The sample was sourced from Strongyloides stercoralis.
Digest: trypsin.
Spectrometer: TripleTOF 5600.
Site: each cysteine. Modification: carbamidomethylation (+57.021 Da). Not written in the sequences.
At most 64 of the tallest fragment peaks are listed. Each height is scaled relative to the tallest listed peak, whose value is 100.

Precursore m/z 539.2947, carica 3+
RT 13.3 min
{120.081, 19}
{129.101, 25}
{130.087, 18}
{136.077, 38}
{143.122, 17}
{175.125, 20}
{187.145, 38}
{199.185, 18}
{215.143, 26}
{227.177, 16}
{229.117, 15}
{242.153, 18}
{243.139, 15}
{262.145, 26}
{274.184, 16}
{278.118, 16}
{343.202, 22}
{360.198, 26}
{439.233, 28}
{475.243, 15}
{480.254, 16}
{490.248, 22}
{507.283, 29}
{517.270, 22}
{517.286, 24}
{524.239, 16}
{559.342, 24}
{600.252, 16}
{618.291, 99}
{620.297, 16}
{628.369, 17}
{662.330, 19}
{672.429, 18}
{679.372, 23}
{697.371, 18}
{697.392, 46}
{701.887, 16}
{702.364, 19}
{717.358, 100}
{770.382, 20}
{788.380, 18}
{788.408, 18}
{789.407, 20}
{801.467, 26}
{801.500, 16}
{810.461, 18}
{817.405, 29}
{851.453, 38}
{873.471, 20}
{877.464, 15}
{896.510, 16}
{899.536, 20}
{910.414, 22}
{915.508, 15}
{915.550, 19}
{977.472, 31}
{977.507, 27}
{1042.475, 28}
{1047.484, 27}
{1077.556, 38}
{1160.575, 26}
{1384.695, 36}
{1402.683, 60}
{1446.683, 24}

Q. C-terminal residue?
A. The residue is arginine (R).

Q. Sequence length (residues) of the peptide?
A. 15 residues.

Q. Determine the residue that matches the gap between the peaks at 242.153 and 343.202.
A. The gap equals 101.049 and corresponds to threonine (T), which has a residue mass of 101.048.

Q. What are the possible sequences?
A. IQTLTASLAVEEANR, probability 0.99

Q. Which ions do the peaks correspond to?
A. 242.153: b2+; 343.202: b3+; 360.198: y3+; 618.291: y5+; 628.369: b6+; 697.392: b7-H2O+; 717.358: y6+; 770.382: y7-H2O+; 788.380: y7+; 810.461: b8-H2O+; 899.536: b9+; 1160.575: y11+

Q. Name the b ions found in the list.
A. b2, b3, b6 and b9.

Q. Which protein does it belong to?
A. Myosin head (A0A0K0E2W2), residues 870 to 884.